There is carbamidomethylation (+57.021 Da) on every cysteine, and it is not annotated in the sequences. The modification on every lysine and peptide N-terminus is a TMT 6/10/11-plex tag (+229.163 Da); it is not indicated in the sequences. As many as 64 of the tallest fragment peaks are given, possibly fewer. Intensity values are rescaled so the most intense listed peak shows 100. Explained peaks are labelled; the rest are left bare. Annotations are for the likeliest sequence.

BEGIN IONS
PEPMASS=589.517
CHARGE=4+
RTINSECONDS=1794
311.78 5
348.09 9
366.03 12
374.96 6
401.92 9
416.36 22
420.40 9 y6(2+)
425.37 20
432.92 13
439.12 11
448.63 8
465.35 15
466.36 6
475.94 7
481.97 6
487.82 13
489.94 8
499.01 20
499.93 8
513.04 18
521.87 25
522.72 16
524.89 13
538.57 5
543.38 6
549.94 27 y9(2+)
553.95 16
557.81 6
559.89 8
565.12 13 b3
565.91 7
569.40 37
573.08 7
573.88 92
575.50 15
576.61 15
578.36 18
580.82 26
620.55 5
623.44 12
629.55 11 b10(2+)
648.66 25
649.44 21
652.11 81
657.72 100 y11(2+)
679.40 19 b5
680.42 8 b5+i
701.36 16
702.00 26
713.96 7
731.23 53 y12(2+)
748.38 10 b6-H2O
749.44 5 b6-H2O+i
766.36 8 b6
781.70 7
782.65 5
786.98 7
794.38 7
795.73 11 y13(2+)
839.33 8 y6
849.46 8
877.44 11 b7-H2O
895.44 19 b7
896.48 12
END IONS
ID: YGDGGST(fo)FQSTTGHCVHMR, 65%; else YGDGGS(fo)TFQSTTGHCVHMR, 20%
Localization is not certain.
Organism: Homo sapiens | Neutral mass: 2354.039 Da

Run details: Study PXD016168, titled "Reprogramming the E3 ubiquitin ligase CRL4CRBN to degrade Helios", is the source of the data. Derived from Homo sapiens. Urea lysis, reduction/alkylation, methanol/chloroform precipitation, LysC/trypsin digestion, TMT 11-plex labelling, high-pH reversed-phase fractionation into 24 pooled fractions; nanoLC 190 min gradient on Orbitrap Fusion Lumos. Conditions of this sample: run type: fraction series; strain: Jurkat; material: cells; health: T-cell acute lymphoblastic leukemia cell line; time: 4 hours; tmt channels: vehicle (DMSO) x3, ALV1 1 µM, ALV2 1 µM; fraction: 16. The peptides come from proteins digested with trypsin. The instrument was Orbitrap Fusion Lumos, and the fragmentation method was CID. Fragment tolerance: 0.5 m/z.